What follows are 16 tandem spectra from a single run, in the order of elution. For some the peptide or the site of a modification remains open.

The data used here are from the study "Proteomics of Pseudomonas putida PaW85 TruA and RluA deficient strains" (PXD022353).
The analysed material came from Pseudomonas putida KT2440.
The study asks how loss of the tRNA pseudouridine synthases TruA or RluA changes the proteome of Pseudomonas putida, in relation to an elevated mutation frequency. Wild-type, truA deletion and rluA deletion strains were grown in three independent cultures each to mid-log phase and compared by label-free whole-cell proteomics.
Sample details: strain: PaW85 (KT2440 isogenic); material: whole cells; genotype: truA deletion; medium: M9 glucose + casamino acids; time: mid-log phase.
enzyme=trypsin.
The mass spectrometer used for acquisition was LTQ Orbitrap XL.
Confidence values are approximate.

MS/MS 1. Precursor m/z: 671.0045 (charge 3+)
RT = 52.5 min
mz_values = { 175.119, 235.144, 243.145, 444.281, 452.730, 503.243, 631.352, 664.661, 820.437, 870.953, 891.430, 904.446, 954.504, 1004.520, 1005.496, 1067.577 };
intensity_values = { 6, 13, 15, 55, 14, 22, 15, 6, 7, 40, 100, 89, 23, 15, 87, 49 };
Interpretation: VYVRDGSNITGSEQEAKR isolated at M+2, probable
Fragment matches:
175.119	y1
235.144	a2
243.145	y4-H2O^2
452.730	y8^2
631.352	y5
664.661	precursor-NH3^3
891.430	b8
904.446	y8
1004.520	b9
1005.496	y9

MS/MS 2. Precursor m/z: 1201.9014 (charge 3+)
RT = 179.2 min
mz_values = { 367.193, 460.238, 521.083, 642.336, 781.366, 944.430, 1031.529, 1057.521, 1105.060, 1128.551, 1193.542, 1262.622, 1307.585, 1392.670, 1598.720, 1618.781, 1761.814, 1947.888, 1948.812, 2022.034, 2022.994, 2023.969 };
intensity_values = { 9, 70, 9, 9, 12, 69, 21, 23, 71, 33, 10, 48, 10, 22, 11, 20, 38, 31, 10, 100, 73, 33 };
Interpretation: DSKIDSAQTDFVGYTVGAQSSSTQAIYAEDVYGK isolated at M+2, uncertain
Fragment matches:
367.193	y3
781.366	y7
944.430	y8
1057.521	y9
1128.551	y10
1262.622	y24-NH3^2
1307.585	b12
1618.781	y15

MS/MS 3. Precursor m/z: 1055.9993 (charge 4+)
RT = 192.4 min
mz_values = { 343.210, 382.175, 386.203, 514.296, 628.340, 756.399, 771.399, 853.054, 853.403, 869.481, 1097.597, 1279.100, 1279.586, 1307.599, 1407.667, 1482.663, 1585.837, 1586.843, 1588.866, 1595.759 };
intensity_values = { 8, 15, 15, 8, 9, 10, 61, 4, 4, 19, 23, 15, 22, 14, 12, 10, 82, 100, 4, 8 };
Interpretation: IEQFFTHIGYGIAEGPEVEDDYHNFEALNIPGHHPAR isolated at M+1, outside chance; IEQ(deam)FFTHIGYGIAEGPEVEDDYHNFEALNIPGHHPAR, outside chance; IEQFFTHIGYGIAEGPEVEDDYHN(deam)FEALNIPGHHPAR, outside chance
Either deamidation, or the instrument picked a heavier isotope.
Fragment matches for the leading candidate:
343.210	y3
386.203	y7^2
771.399	y7
853.054	y22^3
1279.100	y22^2
1307.599	y23^2
1407.667	y25^2

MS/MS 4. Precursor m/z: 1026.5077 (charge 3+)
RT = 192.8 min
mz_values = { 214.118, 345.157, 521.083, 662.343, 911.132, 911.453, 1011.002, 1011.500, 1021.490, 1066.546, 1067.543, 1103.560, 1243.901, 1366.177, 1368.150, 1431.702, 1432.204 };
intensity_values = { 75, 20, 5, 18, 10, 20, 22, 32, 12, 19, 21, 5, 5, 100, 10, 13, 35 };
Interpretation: NVMPTAEQALPGRDTPMSLPEFHYVFK isolated at M+2, uncertain
Fragment matches:
214.118	b2
345.157	b3
1011.002	y17^2
1011.500	y17^2 M+1
1066.546	y8
1067.543	y18^2
1366.177	y24^2
1431.702	y25^2
1432.204	y25^2 M+1

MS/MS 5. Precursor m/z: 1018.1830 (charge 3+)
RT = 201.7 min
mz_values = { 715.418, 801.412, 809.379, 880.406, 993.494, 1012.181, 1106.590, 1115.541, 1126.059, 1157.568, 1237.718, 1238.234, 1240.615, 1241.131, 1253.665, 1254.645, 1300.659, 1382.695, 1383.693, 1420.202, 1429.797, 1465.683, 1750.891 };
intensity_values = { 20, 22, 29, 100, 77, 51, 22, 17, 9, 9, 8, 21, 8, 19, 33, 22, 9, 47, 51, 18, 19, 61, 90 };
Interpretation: IVDDKMVDAQ(deam)GKPASIEFLLAQTEFER isolated at M+1, uncertain; IVDDKMVDAQGKPASIEFLLAQTEFER isolated at M+2, uncertain
Either deamidation, or the instrument picked a heavier isotope.
Fragment matches for the leading candidate:
801.412	b7
809.379	y6
880.406	y7
993.494	y8
1012.181	precursor-NH3^3
1106.590	y9
1126.059	y20^2
1241.131	y22^2
1253.665	y10
1382.695	y11
1383.693	y11 M+1
1420.202	y25^2
1750.891	y15

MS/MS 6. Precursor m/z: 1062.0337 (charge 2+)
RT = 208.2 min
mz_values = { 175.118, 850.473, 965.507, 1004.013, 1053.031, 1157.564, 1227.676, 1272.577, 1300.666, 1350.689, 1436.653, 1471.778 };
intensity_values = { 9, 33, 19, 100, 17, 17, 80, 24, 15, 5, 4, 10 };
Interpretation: DVRGEWVSLDDSYAAVLAR isolated at M+1, uncertain
Fragment matches:
175.118	y1
850.473	y8
965.507	y9
1004.013	y18^2
1272.577	b11

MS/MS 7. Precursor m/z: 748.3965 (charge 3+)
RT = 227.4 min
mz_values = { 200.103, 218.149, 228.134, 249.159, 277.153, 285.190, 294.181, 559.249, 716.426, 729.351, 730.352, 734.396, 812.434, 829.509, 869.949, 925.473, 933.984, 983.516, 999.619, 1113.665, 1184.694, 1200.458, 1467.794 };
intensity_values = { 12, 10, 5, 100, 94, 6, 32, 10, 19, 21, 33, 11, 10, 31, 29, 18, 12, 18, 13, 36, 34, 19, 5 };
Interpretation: IYVQDGVYDAFAEKLAAAVAK isolated at M+1, probable
Fragment matches:
218.149	y2
228.134	int. VQ
249.159	a2
277.153	b2
734.396	y14^2
812.434	y16^2
869.949	y17^2
925.473	y18-NH3^2
933.984	y18^2
983.516	y19^2
1467.794	y14

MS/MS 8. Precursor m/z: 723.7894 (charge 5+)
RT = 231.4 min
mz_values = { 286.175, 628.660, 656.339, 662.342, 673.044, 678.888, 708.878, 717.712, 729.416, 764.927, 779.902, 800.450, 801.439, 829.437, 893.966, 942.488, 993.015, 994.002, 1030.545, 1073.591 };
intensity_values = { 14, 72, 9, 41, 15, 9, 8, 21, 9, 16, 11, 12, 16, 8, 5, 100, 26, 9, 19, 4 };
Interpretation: AVAGNPPGVAQIKGPDIQDWAATGLLDADVLKDVAK isolated at M+1, uncertain; AVAGNPPGVAQIKGPDIQDWAATGLLDGDVLKEVAK isolated at M+1, outside chance
More than one sequence is compatible with the scan.
Fragment matches for the leading candidate:
678.888	y13^2
729.416	y14^2
764.927	y15^2
800.450	y16^2
942.488	y18-NH3^2
1073.591	y10

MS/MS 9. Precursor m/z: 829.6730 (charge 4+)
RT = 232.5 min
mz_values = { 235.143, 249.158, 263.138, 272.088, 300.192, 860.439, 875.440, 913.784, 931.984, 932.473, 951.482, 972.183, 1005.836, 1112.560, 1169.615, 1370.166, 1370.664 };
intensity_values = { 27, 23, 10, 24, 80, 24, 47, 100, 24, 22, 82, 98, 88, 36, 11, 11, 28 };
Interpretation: SLVYLDGTELDFVKEGLNEGFKFNNPNVR isolated at M+1, probable
Fragment matches:
235.143	int. VY-CO
263.138	int. VY
300.192	b3
860.439	y7
875.440	y23^3
913.784	y24^3
931.984	y16^2
951.482	y25^3
1005.836	y26^3
1112.560	y19^2
1370.166	y24^2
1370.664	y24^2 M+1

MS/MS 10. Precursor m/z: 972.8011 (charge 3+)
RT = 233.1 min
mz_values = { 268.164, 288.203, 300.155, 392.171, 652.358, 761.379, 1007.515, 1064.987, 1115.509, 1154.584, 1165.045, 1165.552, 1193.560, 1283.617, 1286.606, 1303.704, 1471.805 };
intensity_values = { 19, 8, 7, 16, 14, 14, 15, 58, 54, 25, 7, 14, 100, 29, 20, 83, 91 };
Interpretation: IASAWGVTPSELVMVGDYRFDLDC(cam)GR isolated at M+2, uncertain
Fragment matches:
392.171	y3
1064.987	y18^2
1115.509	y19^2
1165.045	y20^2
1165.552	y20^2 M+1
1193.560	y21^2
1286.606	y22^2

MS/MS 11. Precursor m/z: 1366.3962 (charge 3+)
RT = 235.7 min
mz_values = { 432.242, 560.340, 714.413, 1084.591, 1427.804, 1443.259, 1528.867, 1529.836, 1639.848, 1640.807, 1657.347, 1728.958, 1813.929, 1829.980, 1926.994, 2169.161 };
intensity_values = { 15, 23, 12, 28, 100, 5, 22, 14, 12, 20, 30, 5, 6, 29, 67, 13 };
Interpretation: GTVLNLALGFSHPVDYELPAGITAETPSQTDILIKGIDK isolated at M+3, uncertain
Fragment matches:
432.242	y4
560.340	y5
714.413	y13^2
1084.591	y21^2
1427.804	y13
1528.867	y14
1728.958	y16
1813.929	b17
1829.980	y17
1926.994	b18

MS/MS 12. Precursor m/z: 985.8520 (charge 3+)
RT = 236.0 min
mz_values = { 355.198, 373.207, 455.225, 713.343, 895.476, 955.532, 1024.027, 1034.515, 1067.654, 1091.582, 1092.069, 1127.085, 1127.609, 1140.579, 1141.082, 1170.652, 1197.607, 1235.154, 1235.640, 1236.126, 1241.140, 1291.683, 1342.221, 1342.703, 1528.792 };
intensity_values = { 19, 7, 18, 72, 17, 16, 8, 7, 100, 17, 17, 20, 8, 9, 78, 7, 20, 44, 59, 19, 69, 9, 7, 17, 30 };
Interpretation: SAITITDAAHDYLADLLSKQNTPGIGIR isolated at M+1, probable
Fragment matches:
355.198	b4-H2O
373.207	b4
713.343	b14-H2O^2
955.532	y9
1091.582	y20^2
1127.085	y21^2
1170.652	y11
1235.154	y23^2
1291.683	y24^2
1342.221	y25^2

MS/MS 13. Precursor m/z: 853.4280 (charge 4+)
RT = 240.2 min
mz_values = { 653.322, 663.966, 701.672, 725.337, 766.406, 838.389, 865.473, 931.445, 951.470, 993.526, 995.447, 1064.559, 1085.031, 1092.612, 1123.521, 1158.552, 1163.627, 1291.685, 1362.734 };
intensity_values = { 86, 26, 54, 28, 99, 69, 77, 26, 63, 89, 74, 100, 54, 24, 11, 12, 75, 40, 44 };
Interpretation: C(cam)HFHVHIPSNPDFSSLNLAAAVQVLSYEVR isolated at M+3, uncertain; C(cam)HFHVHIPSNPDFSSLN(deam)LAAAVQVLSYEVR isolated at M+2, outside chance; C(cam)HFHVHIPSN(deam)PDFSSLNLAAAVQVLSYEVR isolated at M+2, outside chance
Either deamidation, or the instrument picked a heavier isotope.
Fragment matches for the leading candidate:
653.322	y5
663.966	b17^3
701.672	b18^3
725.337	b19^3
766.406	y6
838.389	b14^2
865.473	y7
931.445	b7
993.526	y8
995.447	b17^2
1092.612	y9
1158.552	b21^2
1163.627	y10

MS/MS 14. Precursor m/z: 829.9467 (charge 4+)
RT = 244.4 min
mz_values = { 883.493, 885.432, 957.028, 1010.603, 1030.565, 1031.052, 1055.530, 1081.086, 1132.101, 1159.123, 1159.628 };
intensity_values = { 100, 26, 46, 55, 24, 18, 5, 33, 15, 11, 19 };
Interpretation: QLETLANDIGVTFFPSDISQKPVAIAEAAIR isolated at M+2, probable
Fragment matches:
883.493	y17^2
885.432	b8
957.028	y18^2
1010.603	y10
1030.565	y19^2
1055.530	b10
1081.086	y20^2
1159.123	y22^2
1159.628	y22^2 M+1

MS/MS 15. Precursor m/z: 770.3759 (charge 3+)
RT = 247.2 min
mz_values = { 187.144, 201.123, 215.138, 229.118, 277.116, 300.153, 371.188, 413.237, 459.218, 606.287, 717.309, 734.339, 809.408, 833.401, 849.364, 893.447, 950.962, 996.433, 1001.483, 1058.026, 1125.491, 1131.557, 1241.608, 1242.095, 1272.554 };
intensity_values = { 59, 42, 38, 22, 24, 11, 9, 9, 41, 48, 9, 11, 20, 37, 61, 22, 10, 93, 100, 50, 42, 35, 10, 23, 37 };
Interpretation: TILWNGPVGVFEFDQFGN(-nh3)GTK, outside chance
Fragment matches:
187.144	a2
215.138	b2
277.116	int. FE
459.218	y5
606.287	y6
717.309	y7-NH3
734.339	y7
849.364	y8
996.433	y9
1125.491	y10
1272.554	y11

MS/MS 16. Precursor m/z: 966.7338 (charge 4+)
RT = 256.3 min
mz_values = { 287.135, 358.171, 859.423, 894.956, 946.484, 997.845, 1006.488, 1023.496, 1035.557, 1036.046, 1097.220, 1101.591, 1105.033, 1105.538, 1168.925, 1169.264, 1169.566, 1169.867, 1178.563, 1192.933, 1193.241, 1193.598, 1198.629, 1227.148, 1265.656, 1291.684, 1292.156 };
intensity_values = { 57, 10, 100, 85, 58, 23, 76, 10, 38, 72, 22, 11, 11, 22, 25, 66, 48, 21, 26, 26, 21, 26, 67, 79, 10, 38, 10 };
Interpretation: TGQASEANIGC(cam)MLGSLLVRDPKDTLEVFGGDDLNLR isolated at M+2, uncertain; TGQASEANVGC(cam)M(ox)LGSLLVRDPKDTLEVFGGDDLNLR, outside chance
More than one sequence is compatible with the scan.
Fragment matches for the leading candidate:
287.135	b3
358.171	b4
859.423	y8
894.956	y16^2
1006.488	y9
1168.925	y32^3
1169.264	y32^3 M+1